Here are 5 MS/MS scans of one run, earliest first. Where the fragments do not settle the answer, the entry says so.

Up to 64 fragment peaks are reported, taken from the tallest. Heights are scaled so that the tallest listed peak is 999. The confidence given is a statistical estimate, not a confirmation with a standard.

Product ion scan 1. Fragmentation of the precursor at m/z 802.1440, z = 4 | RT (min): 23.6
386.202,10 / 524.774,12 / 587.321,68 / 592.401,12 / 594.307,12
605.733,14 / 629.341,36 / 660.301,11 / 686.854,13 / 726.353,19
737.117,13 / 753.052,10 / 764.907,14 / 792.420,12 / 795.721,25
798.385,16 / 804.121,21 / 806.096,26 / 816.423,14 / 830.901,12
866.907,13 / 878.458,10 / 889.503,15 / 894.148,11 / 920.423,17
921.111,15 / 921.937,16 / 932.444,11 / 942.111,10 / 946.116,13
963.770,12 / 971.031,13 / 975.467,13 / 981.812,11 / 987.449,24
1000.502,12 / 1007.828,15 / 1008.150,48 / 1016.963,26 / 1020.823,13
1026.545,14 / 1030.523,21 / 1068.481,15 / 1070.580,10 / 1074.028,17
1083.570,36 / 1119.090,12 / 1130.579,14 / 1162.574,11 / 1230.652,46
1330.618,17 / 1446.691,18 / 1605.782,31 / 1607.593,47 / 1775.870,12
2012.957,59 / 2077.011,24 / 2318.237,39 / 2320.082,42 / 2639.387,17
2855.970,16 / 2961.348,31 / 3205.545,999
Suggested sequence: GKWERPFEVKDTEEED[Carbamidomethyl]FHVDQVTTVK
ID confidence: 0.10
Could also be: GKWERPFEVKDTE[Carbamidomethyl]EEDFHVDQVTTVK (0.10); GKWERPFEVKDTEE[Carbamidomethyl]EDFHVDQVTTVK (0.10); GKWERPFEVKDTEEE[Carbamidomethyl]DFHVDQVTTVK (0.10)
Fragment ions for the first candidate:
3205.545,precursor
587.321,y10++
629.341,b10++
1016.963,b16++
2077.011,y17
987.449,b24+++
1030.523,b8
921.937,b15-H2O++
889.503,y8
1026.545,y9
866.907,y14++
686.854,b11++

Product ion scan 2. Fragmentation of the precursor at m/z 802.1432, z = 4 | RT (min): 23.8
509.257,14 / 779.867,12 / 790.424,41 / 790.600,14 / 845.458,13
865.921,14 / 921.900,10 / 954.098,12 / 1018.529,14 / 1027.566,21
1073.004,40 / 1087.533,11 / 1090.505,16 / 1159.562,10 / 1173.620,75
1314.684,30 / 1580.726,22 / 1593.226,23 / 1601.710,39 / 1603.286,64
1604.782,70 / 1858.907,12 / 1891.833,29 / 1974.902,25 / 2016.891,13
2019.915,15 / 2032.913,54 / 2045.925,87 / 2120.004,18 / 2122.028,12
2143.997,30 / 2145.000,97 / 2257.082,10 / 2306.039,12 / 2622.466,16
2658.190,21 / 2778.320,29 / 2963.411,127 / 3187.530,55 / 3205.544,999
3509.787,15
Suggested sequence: [Carbamidomethyl]-GKWERPFEVKDTEEEDFHVDQVTTVK
ID confidence: 0.20
Could also be: GK[Carbamidomethyl]WERPFEVKDTEEEDFHVDQVTTVK (0.10)
Fragment ions for the first candidate:
3205.544,precursor
2963.411,y24
1173.620,y10
2032.913,b16
790.424,y7
1314.684,b10
1891.833,y16
1090.505,b17++
2019.915,y17
1087.533,b8

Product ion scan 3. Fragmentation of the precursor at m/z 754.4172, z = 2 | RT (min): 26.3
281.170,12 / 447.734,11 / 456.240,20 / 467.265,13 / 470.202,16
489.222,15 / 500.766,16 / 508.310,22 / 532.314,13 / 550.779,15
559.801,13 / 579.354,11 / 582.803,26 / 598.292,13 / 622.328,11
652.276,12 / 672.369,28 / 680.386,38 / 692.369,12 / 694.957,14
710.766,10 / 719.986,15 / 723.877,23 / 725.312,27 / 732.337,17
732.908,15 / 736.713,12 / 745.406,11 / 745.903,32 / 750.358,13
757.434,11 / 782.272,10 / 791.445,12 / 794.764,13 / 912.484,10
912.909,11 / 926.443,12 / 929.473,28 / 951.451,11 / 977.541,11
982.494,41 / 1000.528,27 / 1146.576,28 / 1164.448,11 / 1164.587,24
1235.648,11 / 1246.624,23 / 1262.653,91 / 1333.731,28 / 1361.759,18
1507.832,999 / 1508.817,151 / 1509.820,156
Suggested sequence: RAPSTW[Oxidation]LTAYVVK
ID confidence: 0.30
Could also be: RAP[Oxidation]STWLTAYVVK (0.10)
Fragment ions for the first candidate:
1507.832,precursor
1262.653,b11
982.494,b9-H2O
680.386,y6
745.903,precursor-NH3++
672.369,b12-H2O++
1146.576,b10-NH3
1333.731,y12-H2O
929.473,b8
1000.528,b9
508.310,y4
456.240,b8-H2O++
500.766,b9++
977.541,y8-H2O
579.354,y5
745.406,precursor-H2O++

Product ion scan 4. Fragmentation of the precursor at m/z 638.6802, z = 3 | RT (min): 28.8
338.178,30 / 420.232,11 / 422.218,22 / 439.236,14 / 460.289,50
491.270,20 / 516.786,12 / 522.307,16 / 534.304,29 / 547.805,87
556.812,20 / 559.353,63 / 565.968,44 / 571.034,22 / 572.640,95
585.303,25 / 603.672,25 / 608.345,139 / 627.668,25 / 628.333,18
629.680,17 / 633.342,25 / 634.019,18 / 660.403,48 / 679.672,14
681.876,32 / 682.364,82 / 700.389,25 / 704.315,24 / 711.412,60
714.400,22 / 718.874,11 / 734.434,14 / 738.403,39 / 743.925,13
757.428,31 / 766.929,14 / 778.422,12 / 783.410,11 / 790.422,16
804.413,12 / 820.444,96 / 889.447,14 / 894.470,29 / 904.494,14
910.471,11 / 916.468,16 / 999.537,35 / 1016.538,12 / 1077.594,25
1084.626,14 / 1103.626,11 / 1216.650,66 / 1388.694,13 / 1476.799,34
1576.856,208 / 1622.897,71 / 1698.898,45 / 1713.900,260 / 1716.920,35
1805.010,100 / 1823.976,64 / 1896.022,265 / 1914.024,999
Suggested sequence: no confident match

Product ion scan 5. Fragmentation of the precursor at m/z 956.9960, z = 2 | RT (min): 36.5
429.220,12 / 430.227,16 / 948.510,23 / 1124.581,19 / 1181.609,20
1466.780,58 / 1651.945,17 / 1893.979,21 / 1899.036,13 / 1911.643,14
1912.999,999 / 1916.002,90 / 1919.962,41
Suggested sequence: [Carbamidomethyl]-FNKPFVFLMIEQNTK
ID confidence: 0.20
Could also be: FNK[Carbamidomethyl]PFVFLMIEQNTK (0.15)
Fragment ions for the first candidate:
1912.999,precursor
1466.780,y12
1181.609,b9
429.220,b3-H2O

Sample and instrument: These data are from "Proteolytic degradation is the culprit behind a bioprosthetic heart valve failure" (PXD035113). Species sampled: Homo sapiens. Cleavage enzyme: trypsin. The peptides were measured on maXis.